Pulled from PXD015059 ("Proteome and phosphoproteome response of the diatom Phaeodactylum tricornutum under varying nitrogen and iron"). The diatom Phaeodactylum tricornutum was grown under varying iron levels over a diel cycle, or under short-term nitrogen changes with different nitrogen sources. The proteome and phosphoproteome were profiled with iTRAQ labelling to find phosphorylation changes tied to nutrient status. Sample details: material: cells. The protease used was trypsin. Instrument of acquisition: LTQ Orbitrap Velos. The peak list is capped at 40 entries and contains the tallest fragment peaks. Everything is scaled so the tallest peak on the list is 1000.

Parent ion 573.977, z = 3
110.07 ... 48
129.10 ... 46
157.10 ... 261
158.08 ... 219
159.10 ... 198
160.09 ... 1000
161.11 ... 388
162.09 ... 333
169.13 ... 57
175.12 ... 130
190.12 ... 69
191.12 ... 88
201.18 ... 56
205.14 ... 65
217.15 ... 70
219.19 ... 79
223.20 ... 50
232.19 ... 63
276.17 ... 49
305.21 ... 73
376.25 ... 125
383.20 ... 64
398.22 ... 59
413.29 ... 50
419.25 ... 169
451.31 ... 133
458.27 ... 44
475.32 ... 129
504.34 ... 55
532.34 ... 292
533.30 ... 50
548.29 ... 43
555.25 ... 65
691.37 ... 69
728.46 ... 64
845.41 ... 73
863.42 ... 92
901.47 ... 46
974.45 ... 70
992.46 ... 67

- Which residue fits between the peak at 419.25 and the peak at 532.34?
  Between the peaks lies a gap of 113.09, matching leucine or isoleucine (L/I), for which the residue mass is 113.08.

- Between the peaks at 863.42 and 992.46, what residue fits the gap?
  The spacing of 129.04 matches glutamate (E), whose residue mass is 129.04.

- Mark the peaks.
  y1 +R at 175.12, y2 +T at 276.17, y5 +GTV at 533.30, y7 +SA at 691.37, y9 +GD at 863.42, y10 +E at 992.46, b1 +[iTRAQ8plex]-N at 419.25, b2 +L at 532.34, b4 +PV at 728.46, y4-H2O at 458.27, y9-H2O at 845.41, y10-H2O at 974.45, a2 at 504.34

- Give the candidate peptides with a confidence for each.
  [iTRAQ8plex]-NLPVEGDSAGTVTR, probability 0.99